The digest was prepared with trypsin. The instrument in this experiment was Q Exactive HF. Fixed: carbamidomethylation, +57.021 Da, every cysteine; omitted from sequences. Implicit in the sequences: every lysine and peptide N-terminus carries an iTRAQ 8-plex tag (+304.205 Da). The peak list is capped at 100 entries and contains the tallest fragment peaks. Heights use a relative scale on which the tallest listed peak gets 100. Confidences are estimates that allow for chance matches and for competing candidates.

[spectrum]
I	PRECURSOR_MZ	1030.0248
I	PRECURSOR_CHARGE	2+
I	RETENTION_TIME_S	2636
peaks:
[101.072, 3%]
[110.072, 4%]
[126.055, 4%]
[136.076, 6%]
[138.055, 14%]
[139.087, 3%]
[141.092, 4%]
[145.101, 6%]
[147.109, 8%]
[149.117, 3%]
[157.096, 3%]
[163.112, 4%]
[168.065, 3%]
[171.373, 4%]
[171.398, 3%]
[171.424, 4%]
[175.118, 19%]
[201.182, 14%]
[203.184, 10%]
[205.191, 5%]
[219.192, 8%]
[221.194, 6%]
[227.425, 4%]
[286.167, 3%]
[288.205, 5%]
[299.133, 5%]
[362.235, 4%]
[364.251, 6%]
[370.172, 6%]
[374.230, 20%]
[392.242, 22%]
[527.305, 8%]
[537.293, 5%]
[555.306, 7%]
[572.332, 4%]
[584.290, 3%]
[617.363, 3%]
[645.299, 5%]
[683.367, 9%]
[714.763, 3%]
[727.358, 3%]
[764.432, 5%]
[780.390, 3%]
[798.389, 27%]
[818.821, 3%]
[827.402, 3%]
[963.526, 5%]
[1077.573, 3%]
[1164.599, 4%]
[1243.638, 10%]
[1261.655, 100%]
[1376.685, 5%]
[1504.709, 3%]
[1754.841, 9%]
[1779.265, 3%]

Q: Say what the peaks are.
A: 175.118 [y1+ +R] | 288.205 [y2+ +I] | 617.363 [y5+ +LES] | 764.432 [y6+ +F] | 963.526 [y8+ +AQ] | 1077.573 [y9+ +N] | 1164.599 [y10+ +S] | 1261.655 [y11+ +P] | 1376.685 [y12+ +D] | 1504.709 [y13+ +Q] | 392.242 [b1+ +S] | 555.306 [b2+ +Y] | 683.367 [b3+ +Q] | 798.389 [b4+ +D] | 1243.638 [y11-H2O+] | 537.293 [b2-H2O+] | 780.390 [b4-H2O+] | 1754.841 [b13-NH3+] | 364.251 [a1+] | 527.305 [a2+] | 299.133 [int PSN] | 370.172 [int PSNA] | 645.299 [int PSNAQF] | 101.072 [imm. Q] | 136.076 [imm. Y]

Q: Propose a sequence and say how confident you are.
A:
* SYQDPSNAQFLESIR (confident, 99%)

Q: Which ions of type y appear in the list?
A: y1, y2, y5, y6, y8, y9, y10, y11, y12 and y13.

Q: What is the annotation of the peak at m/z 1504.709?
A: That peak, m/z 1504.709, is y13+: the last 13 residues (QDPSNAQFLESIR), charge 1+.

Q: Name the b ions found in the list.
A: b1, b2, b3 and b4.